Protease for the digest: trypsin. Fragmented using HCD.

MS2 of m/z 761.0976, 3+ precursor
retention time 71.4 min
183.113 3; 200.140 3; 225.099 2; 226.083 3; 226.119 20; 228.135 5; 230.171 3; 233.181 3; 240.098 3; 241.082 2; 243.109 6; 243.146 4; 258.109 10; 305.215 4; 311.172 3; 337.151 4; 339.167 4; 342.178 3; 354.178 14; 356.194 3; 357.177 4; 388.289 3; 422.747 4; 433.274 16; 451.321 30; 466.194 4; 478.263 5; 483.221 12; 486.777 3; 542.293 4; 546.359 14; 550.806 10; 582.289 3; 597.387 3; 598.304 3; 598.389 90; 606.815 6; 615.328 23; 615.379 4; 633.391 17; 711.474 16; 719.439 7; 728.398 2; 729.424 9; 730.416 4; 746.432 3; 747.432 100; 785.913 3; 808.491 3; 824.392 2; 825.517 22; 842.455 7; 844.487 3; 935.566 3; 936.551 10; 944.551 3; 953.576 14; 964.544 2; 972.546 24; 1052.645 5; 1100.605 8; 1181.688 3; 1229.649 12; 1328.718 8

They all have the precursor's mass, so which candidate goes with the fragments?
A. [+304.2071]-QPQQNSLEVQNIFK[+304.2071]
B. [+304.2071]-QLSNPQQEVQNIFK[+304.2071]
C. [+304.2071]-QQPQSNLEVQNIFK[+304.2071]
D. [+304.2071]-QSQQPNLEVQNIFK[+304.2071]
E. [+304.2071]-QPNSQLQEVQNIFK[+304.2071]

[+304.2071]-QLSNPQQEVQNIFK[+304.2071], listed as B.

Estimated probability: 0.99
Assignments: 747.432 b4, 598.389 y2, 451.321 y1, 972.546 b6, 825.517 y4, 226.119 int. PQ, 633.391 b3, 711.474 y3, 433.274 b1, 354.178 int. PQQ, 546.359 b2, 953.576 y5, 1229.649 b8, 483.221 int. PQQE, 936.551 y5-NH3, 258.109 int. QE, 729.424 b4-H2O, 1328.718 b9, 1100.605 b7, 719.439 a4, 243.109 int. QN, 228.135 int. VQ, 1052.645 y6, 305.215 intact tag, 339.167 int. QEV-H2O, 357.177 int. QEV, 615.379 b3-H2O, 240.098 int. QE-H2O, 356.194 int. QNI, 200.140 int. VQ-CO, 944.551 a6, 342.178 int. VQN, 808.491 y4-NH3, 582.289 int. PQQEV, 844.487 b5, 1181.688 y7